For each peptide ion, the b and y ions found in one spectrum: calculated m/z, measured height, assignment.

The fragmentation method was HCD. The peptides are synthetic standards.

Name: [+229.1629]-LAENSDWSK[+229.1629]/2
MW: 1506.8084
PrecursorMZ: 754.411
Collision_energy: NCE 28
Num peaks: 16
343.254 41 b1
376.276 22 y1
414.291 20 b2
463.308 16 y2
543.334 28 b3
649.387 100 y3
657.377 11 b4
744.409 8 b5
764.414 10 y4
851.446 10 y5
859.436 84 b6
965.489 18 y6
1045.515 7 b7
1094.532 12 y7
1132.547 7 b8
1165.569 27 y8

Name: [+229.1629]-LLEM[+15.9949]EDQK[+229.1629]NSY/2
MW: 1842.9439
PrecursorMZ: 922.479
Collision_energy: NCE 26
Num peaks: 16
343.254 43 b1
456.338 29 b2
585.381 36 b3
731.405 21 b8^2+
732.416 7 b4
740.414 14 y4
788.426 29 b9^2+
831.942 29 b10^2+
861.459 21 b5
868.473 100 y5
976.486 57 b6
983.500 21 y6
1112.542 14 y7
1259.578 14 y8
1388.620 14 y9
1501.704 21 y10

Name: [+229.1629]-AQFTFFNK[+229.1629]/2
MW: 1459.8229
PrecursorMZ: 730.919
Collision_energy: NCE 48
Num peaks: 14
301.207 100 b1
376.276 30 y1
429.266 94 b2
490.319 22 y2
576.334 36 b3
637.387 14 y3
677.382 29 b4
784.456 8 y4
824.450 9 b5
885.503 4 y5
971.519 2 b6
1032.572 1 y6
1085.562 1 b7
1160.630 1 y7

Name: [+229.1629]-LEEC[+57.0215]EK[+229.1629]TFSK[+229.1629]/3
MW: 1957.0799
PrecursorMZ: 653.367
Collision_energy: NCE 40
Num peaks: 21
343.254 100 b1
376.276 81 y1
463.308 92 y2
472.297 89 b2
534.845 52 y5^2+
599.366 12 y6^2+
601.339 67 b3
610.376 90 y3
624.339 28 b6^2+
674.863 22 b7^2+
679.381 32 y7^2+
711.424 94 y4
743.902 33 y8^2+
748.397 16 b8^2+
761.370 34 b4
791.913 16 b9^2+
808.424 39 y9^2+
890.413 51 b5
1068.682 9 y5
1247.671 3 b6
1357.755 5 y7

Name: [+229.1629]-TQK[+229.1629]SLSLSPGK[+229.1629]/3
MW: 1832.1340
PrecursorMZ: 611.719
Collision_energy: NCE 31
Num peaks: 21
265.679 16 y3^2+
309.195 7 y4^2+
331.218 7 b1
376.276 8 y1
408.771 9 b3^2+
433.297 9 y2
452.287 13 b4^2+
459.276 2 b2
508.829 50 b5^2+
530.350 85 y3
552.345 58 b6^2+
608.887 58 b7^2+
617.382 38 y4
652.403 100 b8^2+
730.466 8 y5
751.969 5 y10^2+
817.498 14 y6
930.582 2 y7
1017.614 2 y8
1216.767 1 b7
1303.799 2 b8